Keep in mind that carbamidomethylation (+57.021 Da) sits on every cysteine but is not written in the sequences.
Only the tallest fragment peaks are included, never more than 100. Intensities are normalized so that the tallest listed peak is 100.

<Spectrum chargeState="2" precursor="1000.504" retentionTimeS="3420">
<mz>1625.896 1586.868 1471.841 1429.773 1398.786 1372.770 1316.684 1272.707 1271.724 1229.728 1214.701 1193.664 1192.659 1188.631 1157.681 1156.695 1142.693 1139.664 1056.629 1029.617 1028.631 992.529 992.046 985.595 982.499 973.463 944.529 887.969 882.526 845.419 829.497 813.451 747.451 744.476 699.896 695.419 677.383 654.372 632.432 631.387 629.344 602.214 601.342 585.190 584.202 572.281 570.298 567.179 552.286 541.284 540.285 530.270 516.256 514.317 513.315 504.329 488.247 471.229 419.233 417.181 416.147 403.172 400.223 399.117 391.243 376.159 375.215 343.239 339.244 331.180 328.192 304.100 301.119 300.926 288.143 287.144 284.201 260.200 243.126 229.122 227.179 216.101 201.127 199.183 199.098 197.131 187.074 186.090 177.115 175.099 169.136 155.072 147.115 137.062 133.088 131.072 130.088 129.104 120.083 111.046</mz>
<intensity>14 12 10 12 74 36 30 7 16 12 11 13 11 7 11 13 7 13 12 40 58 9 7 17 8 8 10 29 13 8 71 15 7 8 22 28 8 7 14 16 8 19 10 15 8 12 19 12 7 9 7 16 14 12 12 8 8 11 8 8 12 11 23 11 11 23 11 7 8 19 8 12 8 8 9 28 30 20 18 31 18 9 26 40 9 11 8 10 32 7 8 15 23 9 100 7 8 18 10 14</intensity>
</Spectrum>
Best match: ANDDGEPSGTAGVPMLEVLK 99%
Modifications: none; Chemical formula: C84H138N22O32S; Calculated monoisotopic mass: 1998.9568 Da; Cleavages seen: 11 of 19; Taxon: Brochothrix thermosphacta; Measured neutral mass: 1998.993 Da; Residues whose order the peaks leave open: A1-N2, G5-E6, P7-S8, G12-V13, P14-V18
Fragment ions:
| m/z | ion |
|---|---|
| 1398.786 | y14 |
| 829.497 | y7 |
| 147.115 | y1 |
| 699.896 | y14^2+ |
| 260.200 | y2 |
| 602.214 | b6 |
| 129.104 | y1-H2O |
| 985.595 | y9 |
| 585.190 | b6-NH3 |
| 1139.664 | y11-H2O |
| 1056.629 | y10 |
| 416.147 | b4 |
| 1157.681 | y11 |
| 471.229 | int PSGTAG |
| 399.117 | b4-NH3 |
| 1214.701 | y12 |
| 186.090 | b2 |
| 301.119 | b3 |
| 130.088 | y1-NH3 |
| 584.202 | b6-H2O |
Likely also present: IIGMDVTDQPALDKLMIK [z=2] - b2 227.179, b3 284.201, y3 391.243, y4 504.329, b5 530.270, b6 629.344, y6 747.451, b8 845.419, y9 1028.631, y10 1156.695, y11 1271.724, y12 1372.770, y13 1471.841, y14 1586.868

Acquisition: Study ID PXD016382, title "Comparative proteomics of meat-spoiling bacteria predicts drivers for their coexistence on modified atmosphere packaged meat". Sample details: material: bacterial cells; medium: meat simulation medium; time: exponential growth phase. The protease here was trypsin. Data were collected with HCD fragmentation on Q Exactive HF-X.